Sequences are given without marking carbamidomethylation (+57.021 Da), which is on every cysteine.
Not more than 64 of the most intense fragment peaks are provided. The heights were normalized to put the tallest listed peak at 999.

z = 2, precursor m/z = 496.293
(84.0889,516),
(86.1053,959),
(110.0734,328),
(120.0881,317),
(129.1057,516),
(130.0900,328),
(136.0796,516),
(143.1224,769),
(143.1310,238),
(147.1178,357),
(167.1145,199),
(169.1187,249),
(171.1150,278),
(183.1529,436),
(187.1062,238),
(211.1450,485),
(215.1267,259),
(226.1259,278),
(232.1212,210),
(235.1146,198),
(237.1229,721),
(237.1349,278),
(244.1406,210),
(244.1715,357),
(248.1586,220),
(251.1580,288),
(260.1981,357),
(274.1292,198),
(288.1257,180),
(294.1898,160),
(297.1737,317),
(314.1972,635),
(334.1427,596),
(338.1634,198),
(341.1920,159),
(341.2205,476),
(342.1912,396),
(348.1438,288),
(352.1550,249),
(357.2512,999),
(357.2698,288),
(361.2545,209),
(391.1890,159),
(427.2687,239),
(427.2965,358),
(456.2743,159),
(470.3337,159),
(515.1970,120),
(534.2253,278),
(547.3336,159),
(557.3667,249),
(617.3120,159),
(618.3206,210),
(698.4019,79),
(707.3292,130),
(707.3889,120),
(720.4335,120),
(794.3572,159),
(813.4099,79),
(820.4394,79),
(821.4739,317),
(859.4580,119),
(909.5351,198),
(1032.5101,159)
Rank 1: GITYSIPLK (0.99)
Modified residues: none; Molecular formula: C47H78N10O13; Theoretical neutral mass: 990.5750 Da; Source protein: Bifunctional DNA-directed RNA polymerase subunit beta-beta' (rpoBC, O25806); Position in protein: 89-97; Organism: Helicobacter pylori; Precursor neutral mass: 990.571 Da; Residues whose order the peaks leave open: G1-I2
Assigned peaks: 129.1057 is y1-H2O+ | 130.0900 is y1-NH3+ | 143.1224 is a2+ | 147.1178 is y1+ | 171.1150 is b2+ | 244.1715 is a3+ | 260.1981 is y2+ | 334.1427 is int TYS-H2O | 352.1550 is int TYS | 357.2512 is y3+ | 470.3337 is y4+ | 557.3667 is y5+ | 720.4335 is y6+ | 821.4739 is y7+

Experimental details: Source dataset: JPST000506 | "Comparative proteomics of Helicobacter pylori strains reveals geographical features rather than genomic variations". The proteins were cleaved with trypsin.